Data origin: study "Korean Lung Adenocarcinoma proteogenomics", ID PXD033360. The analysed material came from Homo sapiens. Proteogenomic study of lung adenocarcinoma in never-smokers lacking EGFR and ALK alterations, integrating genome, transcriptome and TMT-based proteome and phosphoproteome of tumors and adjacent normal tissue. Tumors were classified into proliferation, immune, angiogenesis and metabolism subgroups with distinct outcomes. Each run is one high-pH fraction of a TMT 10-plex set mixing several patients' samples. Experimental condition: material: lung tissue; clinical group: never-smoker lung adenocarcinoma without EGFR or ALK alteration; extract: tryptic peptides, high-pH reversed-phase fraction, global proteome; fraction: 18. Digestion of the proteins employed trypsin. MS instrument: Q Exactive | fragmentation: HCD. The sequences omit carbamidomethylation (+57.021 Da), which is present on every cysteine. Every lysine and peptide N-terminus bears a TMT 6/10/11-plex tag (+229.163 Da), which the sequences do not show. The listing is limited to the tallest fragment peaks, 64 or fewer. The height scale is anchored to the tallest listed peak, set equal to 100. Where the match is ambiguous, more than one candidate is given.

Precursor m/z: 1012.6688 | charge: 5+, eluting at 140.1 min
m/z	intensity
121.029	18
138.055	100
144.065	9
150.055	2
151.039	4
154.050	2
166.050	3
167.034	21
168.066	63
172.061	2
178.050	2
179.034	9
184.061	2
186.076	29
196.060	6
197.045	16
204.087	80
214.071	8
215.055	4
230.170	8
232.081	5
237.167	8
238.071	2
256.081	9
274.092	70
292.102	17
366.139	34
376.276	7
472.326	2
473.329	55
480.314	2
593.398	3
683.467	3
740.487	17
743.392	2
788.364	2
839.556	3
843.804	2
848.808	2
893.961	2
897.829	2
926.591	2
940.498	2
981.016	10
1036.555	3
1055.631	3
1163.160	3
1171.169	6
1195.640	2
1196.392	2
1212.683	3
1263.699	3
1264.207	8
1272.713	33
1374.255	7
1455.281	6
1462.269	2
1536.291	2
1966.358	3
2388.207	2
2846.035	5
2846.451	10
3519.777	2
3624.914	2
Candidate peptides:
* LHINHNNLTESVGPLPK, glycosylated (about 2718 Da of glycan, composition uncertain) (0.90)
Observed mass: 5058.308 Da
Fragment assignments: 138.055 = oxonium HexNAc fragment, 204.087 = oxonium HexNAc, 168.066 = oxonium HexNAc-2H2O, 473.329 = y2, 366.139 = oxonium HexHexNAc, 1272.713 = Y1²⁺, 186.076 = oxonium HexNAc-H2O, 740.487 = y5, 144.065 = oxonium HexNAc fragment, 230.170 = whole tag, 237.167 = y2²⁺, 376.276 = y1, 1374.255 = Y2²⁺, 1455.281 = Y3²⁺, 1171.169 = Y0²⁺, 839.556 = y6, 593.398 = b3, 1055.631 = y8, 683.467 = y4, 848.808 = Y1³⁺, 926.591 = y7, 480.314 = b2, 743.392 = b11-NH3²⁺